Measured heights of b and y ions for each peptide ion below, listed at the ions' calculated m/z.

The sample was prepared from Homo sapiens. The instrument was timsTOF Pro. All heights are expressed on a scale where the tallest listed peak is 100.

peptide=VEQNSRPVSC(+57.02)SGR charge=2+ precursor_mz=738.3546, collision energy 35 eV
357.177	54 b3
479.203	34 y4
566.235	60 y5
714.353	30 b6
762.356	46 y7
811.406	100 b7

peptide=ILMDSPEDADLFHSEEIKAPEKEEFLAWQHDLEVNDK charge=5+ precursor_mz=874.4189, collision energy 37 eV
227.175	100 b2
358.216	12 b3
376.183	29 y3
475.251	88 y4
485.235	65 y8 2+
549.265	57 y9 2+
604.294	31 y5
642.304	12 y10 2+
717.378	13 y6
734.365	34 y12 2+
832.405	13 y7
872.420	51 y14 2+
969.464	86 y8
972.434	67 b9
1000.989	67 y16 2+
1114.037	45 y18 2+
1149.556	28 y19 2+

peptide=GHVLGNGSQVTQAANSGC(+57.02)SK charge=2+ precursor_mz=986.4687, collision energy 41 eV
195.088	100 b2
234.145	29 y2
294.156	48 b3
394.175	54 y3
407.240	43 b4
451.197	56 y4
464.262	28 b5
538.229	31 y5
578.305	46 b6
635.326	69 b7
652.272	56 y6
722.358	28 b8
723.309	47 y7
794.346	35 y8
850.417	23 b9
922.405	11 y9
949.485	11 b10
1023.452	43 y10
1050.533	51 b11
1122.521	35 y11
1249.628	41 b13
1250.579	12 y12
1678.781	40 y17

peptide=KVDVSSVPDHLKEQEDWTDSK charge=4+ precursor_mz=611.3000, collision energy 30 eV
234.145	59 y2
343.198	25 b3
376.167	39 y6 2+
442.266	42 b4
450.219	10 y4
529.298	11 b5
616.330	28 b6
633.286	26 y10 2+
636.299	95 y5
689.828	50 y11 2+
715.398	41 b7
751.326	100 y6
758.357	36 y12 2+
781.912	10 b14 2+
864.397	60 y14 2+
903.947	52 b16 2+
927.478	48 b9
1000.963	68 y17 2+
1050.498	58 y18 2+

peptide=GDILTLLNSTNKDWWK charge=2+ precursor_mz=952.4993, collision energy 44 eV
286.140	15 b3
333.192	38 y2
399.224	23 b4
500.271	9 b5
519.271	82 y3
613.356	100 b6
634.298	46 y4
726.440	29 b7
762.393	53 y5
876.436	8 y6
927.515	8 b9
977.484	8 y7
1064.516	34 y8
1178.559	41 y9
1291.643	8 y10
1404.727	20 y11

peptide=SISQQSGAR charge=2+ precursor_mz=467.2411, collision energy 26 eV
246.156	15 y2
303.178	8 y3
390.210	10 y4
518.268	38 y5
631.305	19 b6
646.327	17 y6
733.359	100 y7